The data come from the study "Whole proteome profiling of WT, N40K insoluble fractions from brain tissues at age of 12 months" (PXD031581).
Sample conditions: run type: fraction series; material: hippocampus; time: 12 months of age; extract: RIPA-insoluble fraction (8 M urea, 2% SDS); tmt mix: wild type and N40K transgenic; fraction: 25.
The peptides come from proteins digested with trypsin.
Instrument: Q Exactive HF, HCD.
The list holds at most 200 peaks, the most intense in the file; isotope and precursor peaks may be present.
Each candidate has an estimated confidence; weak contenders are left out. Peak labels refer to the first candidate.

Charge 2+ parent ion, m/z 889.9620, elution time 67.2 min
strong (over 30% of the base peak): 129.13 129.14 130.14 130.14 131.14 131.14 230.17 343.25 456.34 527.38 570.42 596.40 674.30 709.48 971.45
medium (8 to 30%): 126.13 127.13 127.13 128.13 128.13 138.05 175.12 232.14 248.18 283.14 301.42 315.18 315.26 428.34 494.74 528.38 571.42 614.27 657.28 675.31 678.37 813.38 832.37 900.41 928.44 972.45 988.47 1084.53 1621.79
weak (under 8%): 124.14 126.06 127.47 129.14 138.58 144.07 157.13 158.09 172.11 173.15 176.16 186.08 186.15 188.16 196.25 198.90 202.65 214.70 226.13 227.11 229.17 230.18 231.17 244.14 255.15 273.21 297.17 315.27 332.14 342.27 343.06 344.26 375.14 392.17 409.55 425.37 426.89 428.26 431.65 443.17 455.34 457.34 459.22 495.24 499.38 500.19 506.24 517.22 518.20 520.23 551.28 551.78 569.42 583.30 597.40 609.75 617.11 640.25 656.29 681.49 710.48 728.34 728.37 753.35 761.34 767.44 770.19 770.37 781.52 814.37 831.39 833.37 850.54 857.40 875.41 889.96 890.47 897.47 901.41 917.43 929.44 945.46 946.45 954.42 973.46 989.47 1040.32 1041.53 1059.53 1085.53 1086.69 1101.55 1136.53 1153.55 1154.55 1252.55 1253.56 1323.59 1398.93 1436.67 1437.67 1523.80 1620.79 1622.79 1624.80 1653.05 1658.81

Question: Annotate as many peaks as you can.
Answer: 674.30: y6, 230.17: whole tag, 343.25: b1, 456.34: b2, 971.45: y9-NH3, 527.38: b3, 130.14: reporter, 129.14: reporter, 131.14: reporter, 131.14: reporter, 130.14: reporter, 129.13: reporter, 126.13: reporter, 315.26: a1, 900.41: y8-NH3, 1084.53: y10-NH3, 128.13: reporter, 657.28: y6-NH3, 127.13: reporter, 128.13: reporter, 315.18: internal-ASR, 127.13: reporter, 813.38: y7-NH3, 494.74: y9++, 675.31: y6 13C, 972.45: y9-NH3 13C, 283.14: internal-PGQ, 428.34: a2, 175.12: y1, 678.37: b4, 232.14: y2, 988.47: y9, 528.38: b3 13C, 1085.53: y10-NH3 13C, 551.28: y10++, 499.38: a3, 375.14: y3-NH3, 158.09: y1-NH3, 226.13: internal-SR-H2O, 443.17: internal-PGQC(cam), 1252.55: y11, 392.17: y3, 901.41: y8-NH3 13C, 1436.67: y13, 1323.59: y12, 520.23: y4, 457.34: b2 13C, 244.14: internal-SR, 344.26: b1 13C, 231.17: whole tag 13C, 890.47: precursor++ 13C, 495.24: y9++ 13C, 889.96: precursor++, 1253.56: y11 13C, 551.78: y10++ 13C, 428.26: internal-IASR, 500.19: internal-PGQC(cam)G, 297.17: internal-ASR-H2O, 1101.55: y10, 129.14: reporter, 459.22: y8++, 917.43: y8, 973.46: y9-NH3 13C2, 989.47: y9 13C, 1437.67: y13 13C

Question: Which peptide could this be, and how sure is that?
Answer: (tmt)-LLAC(triox)IASRPGQC(cam)GR, 0.90

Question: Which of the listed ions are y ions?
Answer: y1, y2, y3, y4, y6, y8, y9, y10, y11, y12 and y13.

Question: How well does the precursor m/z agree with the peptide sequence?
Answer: Taking 889.9638 as the calculated m/z, the error equals -2.0 ppm.

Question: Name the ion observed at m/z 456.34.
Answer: The annotation at m/z 456.34 is b2, which stands for the first 2 residues (LL), charge 1+.